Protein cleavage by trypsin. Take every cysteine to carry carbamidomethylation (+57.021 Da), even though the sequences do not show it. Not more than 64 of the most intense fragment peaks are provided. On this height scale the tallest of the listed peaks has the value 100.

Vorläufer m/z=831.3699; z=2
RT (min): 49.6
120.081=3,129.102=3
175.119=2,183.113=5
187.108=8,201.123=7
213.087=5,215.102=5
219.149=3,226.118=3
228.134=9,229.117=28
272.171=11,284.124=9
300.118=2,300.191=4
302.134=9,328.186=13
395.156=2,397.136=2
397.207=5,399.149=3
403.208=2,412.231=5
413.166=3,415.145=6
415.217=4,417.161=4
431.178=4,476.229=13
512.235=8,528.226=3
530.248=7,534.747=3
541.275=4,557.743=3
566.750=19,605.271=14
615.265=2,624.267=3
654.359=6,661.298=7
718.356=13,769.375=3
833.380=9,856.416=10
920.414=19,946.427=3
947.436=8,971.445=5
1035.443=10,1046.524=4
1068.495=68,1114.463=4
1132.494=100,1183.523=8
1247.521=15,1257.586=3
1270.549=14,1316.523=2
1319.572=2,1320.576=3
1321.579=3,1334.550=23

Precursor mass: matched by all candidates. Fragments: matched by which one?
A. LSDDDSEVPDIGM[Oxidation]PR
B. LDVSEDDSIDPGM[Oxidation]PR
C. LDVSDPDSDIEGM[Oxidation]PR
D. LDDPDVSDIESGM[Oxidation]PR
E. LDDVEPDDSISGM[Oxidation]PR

C. The counts of b and y ions that match are 5 for A, 9 for B, 17 for C, 5 for D and 4 for E.

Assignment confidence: 99%
Marked peaks:
y1	175.119
y2	272.171
y4	476.229
y5	605.271
y6	718.356
y7	833.380
y8	920.414
y9	1035.443
y10	1132.494
y10^2	566.750
y11	1247.521
y11^2	624.267
y12	1334.550
b2	229.117
b3	328.186
b4	415.217
b5	530.248
y4-64	412.231
y5-64	541.275
y6-64	654.359
y8-64	856.416
y9-64	971.445
y10-64	1068.495
y10-64^2	534.747
y10-18^2	557.743
y11-64	1183.523
y11-18^2	615.265
y12-64	1270.549
b4-18	397.207
b5-18	512.235
a2	201.123
a3	300.191
internal-VS	187.108
internal-DP	213.087
internal-DV	215.102
internal-DVS-18	284.124
internal-SDP	300.118
internal-DVS	302.134
internal-SDPD	415.145
internal-DVSD	417.161
internal-DSDI	431.178
internal-PDSDI	528.226